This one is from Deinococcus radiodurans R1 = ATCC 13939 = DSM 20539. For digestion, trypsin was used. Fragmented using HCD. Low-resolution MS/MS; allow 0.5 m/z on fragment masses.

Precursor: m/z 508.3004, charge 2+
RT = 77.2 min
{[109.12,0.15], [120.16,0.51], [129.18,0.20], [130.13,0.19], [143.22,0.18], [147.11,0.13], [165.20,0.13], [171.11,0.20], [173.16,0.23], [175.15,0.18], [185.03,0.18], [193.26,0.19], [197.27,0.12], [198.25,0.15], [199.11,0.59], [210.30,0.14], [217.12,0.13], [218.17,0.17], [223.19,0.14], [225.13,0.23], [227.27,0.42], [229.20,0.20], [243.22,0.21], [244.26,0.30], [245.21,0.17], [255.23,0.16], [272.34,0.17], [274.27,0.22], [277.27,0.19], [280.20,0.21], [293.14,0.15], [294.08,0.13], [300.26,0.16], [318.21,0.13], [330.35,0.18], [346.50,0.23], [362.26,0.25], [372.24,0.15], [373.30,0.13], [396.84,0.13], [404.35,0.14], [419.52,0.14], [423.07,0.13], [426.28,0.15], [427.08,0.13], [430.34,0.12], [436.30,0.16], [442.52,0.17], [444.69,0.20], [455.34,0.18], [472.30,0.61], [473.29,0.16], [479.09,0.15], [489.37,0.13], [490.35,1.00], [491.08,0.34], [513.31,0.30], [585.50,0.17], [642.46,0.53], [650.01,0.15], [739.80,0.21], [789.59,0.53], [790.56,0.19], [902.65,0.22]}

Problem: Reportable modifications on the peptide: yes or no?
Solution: Negative.

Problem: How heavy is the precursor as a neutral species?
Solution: 1014.586 Da. Working: subtract the proton mass 1.00728 from the m/z, then multiply by 2.

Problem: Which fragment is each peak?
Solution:
y1	175.15
y2	272.34
y5	513.31
y6	642.46
y7	789.59
y8	902.65
b2	227.27
y2-NH3	255.23
immonium F	120.16
y7+i	790.56

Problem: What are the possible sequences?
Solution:
1. LLFEAGLPR - high, 99%

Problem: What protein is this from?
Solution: L-glutamate gamma-semialdehyde dehydrogenase (DR_A0030, Q9RZC4), residues 226 to 234.